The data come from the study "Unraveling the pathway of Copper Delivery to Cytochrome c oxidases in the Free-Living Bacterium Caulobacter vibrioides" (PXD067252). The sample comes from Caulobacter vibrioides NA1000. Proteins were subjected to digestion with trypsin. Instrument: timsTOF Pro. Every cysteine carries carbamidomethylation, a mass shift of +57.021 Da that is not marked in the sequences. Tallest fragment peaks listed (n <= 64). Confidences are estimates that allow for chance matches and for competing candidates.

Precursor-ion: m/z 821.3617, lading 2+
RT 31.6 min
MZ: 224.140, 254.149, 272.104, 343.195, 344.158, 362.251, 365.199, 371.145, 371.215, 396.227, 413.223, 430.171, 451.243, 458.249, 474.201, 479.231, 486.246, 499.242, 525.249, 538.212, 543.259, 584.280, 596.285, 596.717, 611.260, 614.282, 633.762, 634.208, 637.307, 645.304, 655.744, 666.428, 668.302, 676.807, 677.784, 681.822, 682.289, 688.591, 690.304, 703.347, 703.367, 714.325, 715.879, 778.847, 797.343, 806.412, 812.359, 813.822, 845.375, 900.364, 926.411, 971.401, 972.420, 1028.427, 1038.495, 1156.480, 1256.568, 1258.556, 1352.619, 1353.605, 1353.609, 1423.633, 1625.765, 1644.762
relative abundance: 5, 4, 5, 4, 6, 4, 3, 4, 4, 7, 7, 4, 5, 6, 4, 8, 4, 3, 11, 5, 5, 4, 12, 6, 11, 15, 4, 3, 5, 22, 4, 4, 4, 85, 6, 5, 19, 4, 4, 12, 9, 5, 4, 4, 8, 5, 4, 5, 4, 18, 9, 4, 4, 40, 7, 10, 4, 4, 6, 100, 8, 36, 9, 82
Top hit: SMAPVGAGASMADM(ox)MAK
Probability correct: 55%
Runners-up: SMAPVGAGASMADMM(ox)AK (45%)
The peaks do not settle the modification site.
From protein: Translation initiation factor IF-2 (infB, Q9AC25); Position in protein: 782-798; Taxon: Caulobacter vibrioides; Observed mass: 1640.709 Da
Fragment matches under the best match: y14(2+) = 676.807, y10 = 1028.427, y15 = 1423.633, y6 = 682.289, y8 = 900.364, b7-H2O = 596.285, y5 = 611.260, b6-H2O = 525.249, y12 = 1156.480, y14 = 1352.619, b6 = 543.259, b3-H2O = 272.104, internal-PVG = 254.149, y9 = 971.401, precursor-H2O(2+) = 812.359, b5 = 486.246, y14-NH3(2+) = 668.302